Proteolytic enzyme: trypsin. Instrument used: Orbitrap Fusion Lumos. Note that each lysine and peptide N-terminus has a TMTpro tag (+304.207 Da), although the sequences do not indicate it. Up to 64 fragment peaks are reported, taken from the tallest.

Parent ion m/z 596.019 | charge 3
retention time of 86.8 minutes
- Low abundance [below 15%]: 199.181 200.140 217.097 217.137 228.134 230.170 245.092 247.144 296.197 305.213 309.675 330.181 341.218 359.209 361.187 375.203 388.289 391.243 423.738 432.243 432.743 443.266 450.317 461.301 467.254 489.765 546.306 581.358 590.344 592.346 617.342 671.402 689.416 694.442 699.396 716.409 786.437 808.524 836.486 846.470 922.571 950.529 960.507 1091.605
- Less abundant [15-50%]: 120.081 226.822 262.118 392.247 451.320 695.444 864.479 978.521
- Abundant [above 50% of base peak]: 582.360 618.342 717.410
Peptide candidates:
- SPEVFNLIMK, probability 0.99
Modified residues: only the fixed ones; Monoisotopic mass: 1785.0356 Da
Peaks accounted for:
* 451.320 = y1
* 582.360 = y2
* 695.444 = y3
* 808.524 = y4
* 922.571 = y5
* 392.247 = b1
* 618.342 = b3
* 717.410 = b4
* 864.479 = b5
* 978.521 = b6
* 1091.605 = b7
* 699.396 = b4-H2O
* 846.470 = b5-H2O
* 960.507 = b6-H2O
* 461.301 = a2
* 689.416 = a4
* 836.486 = a5
* 950.529 = a6
* 590.344 = parent-NH3^3+
* 200.140 = int(NL-CO)
* 228.134 = int(NL)
* 247.144 = int(VF)
* 262.118 = int(FN)
* 341.218 = int(NLI)
* 361.187 = int(VFN)
* 375.203 = int(FNL)
* 120.081 = F immonium
* 305.213 = tag ion